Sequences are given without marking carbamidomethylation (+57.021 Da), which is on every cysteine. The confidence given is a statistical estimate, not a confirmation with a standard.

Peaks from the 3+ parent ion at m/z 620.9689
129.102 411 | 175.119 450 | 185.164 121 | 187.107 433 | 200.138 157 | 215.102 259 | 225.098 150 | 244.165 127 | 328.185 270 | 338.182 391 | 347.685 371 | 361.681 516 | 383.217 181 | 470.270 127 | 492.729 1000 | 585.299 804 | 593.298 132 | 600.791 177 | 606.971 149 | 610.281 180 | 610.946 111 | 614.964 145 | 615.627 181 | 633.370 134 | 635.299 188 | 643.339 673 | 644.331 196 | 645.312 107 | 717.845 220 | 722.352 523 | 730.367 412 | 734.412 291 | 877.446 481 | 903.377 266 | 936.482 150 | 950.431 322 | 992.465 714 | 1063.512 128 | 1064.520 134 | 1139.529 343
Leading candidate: RAIEDHFDFSPELER (99%)
Modified residues: none
Elemental formula: C82H121N23O27
Monoisotopic mass: 1859.8802 Da
Precursor mass error: +2.5 ppm
From protein: UTP--glucose-1-phosphate uridylyltransferase (BATR1942_15735, A0ABM5M1Q4)
Position in protein: 62-76
Measured neutral mass: 1859.885 Da
Residues the ladder does not order: R1-E4, P11-E14
Assignments:
175.119  y1
361.681  b6(2+)
470.270  b4
492.729  b8(2+)
585.299  b5
614.964  p-H2O(3+)
643.339  y5
722.352  b6
730.367  y6
877.446  y7
992.465  y8
1139.529  y9

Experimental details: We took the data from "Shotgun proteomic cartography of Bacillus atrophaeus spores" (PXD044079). The analysed material came from Bacillus atrophaeus ATCC 9372. Recorded for this sample: strain: ATCC 9372; material: spores; extract: SDS-PAGE single band, trypsin digest. Protein cleavage by trypsin. Instrument for these spectra: Q Exactive HF.